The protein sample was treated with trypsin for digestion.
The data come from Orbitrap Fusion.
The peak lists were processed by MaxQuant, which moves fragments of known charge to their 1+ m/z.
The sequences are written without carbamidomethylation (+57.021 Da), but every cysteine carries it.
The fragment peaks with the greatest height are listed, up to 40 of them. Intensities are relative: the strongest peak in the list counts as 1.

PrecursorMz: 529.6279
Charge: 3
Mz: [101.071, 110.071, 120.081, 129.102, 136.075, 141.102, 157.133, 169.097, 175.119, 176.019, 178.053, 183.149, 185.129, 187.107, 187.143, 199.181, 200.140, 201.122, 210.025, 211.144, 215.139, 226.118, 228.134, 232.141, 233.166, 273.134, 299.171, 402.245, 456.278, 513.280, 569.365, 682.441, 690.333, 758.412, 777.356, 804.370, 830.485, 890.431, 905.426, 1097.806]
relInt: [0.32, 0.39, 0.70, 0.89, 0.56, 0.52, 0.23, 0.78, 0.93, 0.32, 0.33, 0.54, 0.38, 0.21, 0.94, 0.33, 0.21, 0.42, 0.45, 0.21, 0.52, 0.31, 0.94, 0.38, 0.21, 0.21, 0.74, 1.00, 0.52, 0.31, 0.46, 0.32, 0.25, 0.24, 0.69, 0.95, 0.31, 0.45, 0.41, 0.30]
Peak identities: [(175.12, "y1+"), (232.14, "y2+"), (402.25, "y4+"), (690.33, "y6+"), (804.37, "y8+"), (905.43, "y9+"), (456.28, "b4+"), (569.37, "b5+"), (682.44, "b6+"), (513.28, "y5-NH3+"), (226.12, "b2-H2O+"), (228.13, "internal GLG"), (299.17, "internal QGL"), (101.07, "Q immonium")]
Possible identities:
1) DKVIIITGGCQGLGR - 99%
Modified residues: only the fixed ones | Calculated mass: 1585.8610 Da | Precursor error: +0.5 ppm | Share of listed intensity explained: 41% | Neutral mass: 1585.862 Da | Order not shown by the fragments: D1-I4, C10-Q11, G12-L13